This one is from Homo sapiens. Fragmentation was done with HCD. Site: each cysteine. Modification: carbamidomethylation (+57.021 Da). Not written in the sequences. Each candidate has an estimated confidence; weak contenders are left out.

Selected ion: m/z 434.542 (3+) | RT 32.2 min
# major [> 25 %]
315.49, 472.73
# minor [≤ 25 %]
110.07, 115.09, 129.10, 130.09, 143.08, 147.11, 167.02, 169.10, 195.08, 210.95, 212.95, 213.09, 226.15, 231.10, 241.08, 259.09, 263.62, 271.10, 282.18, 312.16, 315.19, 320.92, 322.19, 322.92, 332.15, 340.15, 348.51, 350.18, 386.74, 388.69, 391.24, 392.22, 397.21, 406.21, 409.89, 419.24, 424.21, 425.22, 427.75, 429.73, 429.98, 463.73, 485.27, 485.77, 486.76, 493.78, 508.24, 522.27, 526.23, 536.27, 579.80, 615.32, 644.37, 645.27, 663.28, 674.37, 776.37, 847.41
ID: EEVPALHPASHD (confidence 99%)
Intensity explained: 69%
Observed mass: 1300.604 Da
Peak labels: 110.07 = imm. H | 169.10 = internal PA | 231.10 = a2 | 241.08 = b2-H2O | 259.09 = b2 | 263.62 = y5(2+) | 271.10 = y2 | 282.18 = internal PAL | 315.49 = y9(3+) | 322.19 = internal ALH | 332.15 = y6(2+) | 340.15 = b3-H2O | 348.51 = y10(3+) | 388.69 = y7(2+) | 397.21 = internal EVPA | 419.24 = internal PALH | 424.21 = y8(2+) | 463.73 = y9-H2O(2+) | 472.73 = y9(2+) | 508.24 = b5-H2O | 522.27 = y10(2+) | 526.23 = y5 | 645.27 = y6-H2O | 663.28 = y6 | 776.37 = y7 | 847.41 = y8